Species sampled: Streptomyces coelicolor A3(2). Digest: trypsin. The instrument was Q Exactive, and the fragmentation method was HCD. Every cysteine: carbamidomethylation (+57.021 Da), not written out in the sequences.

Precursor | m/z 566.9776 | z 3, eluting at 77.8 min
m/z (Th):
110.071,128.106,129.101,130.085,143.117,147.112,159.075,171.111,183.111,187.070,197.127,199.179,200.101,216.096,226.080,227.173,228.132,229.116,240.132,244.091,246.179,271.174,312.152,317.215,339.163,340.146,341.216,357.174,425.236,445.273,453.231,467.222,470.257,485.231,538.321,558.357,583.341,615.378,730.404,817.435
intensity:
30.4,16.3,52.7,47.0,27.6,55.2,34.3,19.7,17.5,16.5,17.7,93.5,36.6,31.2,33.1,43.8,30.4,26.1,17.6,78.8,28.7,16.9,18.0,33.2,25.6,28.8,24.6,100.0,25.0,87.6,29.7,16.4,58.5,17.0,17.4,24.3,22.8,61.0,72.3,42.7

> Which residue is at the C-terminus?
K (lysine).

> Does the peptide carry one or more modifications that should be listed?
Yes: deamidation on N10.

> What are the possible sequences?
LLNELLDASN(deam)GLGAAVK
Conf.: very strong, 99%

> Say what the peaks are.
- 147.112: y1
- 246.179: y2
- 317.215: y3
- 445.273: y5
- 558.357: y6
- 615.378: y7
- 730.404: y8
- 817.435: y9
- 227.173: b2
- 341.216: b3
- 470.257: b4
- 583.341: b5
- 129.101: y1-H2O
- 130.085: y1-NH3
- 453.231: b4-NH3
- 199.179: a2
- 143.117: int GL-CO
- 159.075: int AS
- 171.111: int GL
- 187.070: int DA
- 200.101: int GAA
- 216.096: int NE-CO
- 226.080: int NE-H2O
- 228.132: int LN
- 229.116: int LD
- 244.091: int NE
- 339.163: int LNE-H2O
- 357.174: int LNE

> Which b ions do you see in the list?
b2, b3, b4 and b5.

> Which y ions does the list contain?
y1, y2, y3, y5, y6, y7, y8 and y9.